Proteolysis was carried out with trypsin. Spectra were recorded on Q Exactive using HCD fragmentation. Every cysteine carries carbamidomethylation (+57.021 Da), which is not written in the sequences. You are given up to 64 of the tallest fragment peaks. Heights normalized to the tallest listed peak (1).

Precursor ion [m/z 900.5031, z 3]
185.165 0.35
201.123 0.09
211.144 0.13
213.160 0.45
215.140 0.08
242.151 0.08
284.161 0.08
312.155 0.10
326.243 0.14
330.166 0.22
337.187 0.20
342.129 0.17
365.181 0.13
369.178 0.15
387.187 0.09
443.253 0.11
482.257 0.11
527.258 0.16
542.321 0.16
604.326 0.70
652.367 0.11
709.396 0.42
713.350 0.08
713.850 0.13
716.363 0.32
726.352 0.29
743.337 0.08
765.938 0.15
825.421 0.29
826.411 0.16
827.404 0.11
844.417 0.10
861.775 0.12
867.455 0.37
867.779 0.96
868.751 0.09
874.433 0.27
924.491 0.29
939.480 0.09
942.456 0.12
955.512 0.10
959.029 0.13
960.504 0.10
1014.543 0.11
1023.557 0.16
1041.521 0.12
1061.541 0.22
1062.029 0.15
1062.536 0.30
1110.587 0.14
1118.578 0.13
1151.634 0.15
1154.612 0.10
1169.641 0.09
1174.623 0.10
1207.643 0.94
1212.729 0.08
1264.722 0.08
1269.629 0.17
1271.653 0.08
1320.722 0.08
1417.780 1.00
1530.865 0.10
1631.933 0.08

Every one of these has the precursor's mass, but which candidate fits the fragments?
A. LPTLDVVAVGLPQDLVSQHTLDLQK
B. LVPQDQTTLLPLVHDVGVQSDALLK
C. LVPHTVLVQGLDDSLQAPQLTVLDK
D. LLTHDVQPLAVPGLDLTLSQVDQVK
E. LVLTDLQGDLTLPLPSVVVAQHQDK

Best fit: E
Matched b and y ion counts: 1 for A, 1 for B, 1 for C, 0 for D and 19 for E.

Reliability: confident
Peak annotations: a2 185.165, internal-LP 211.144, b2 213.160, internal-LT 215.140, internal-LQ 242.151, internal-PSV 284.161, internal-LTD-H2O 312.155, b3 326.243, internal-LTD 330.166, internal-GDLT 387.187, internal-LTDL 443.253, y4 527.258, b5 542.321, y11++ 604.326, y13++ 709.396, y6 726.352, y14++ 765.938, y7 825.421, y8 924.491, b9 955.512, y18++ 959.029, y19-NH3++ 1014.543, y9 1023.557, y10 1110.587, b11-H2O 1151.634, b11 1169.641, y11 1207.643, b12-H2O 1264.722, y12 1320.722, y13 1417.780, y14 1530.865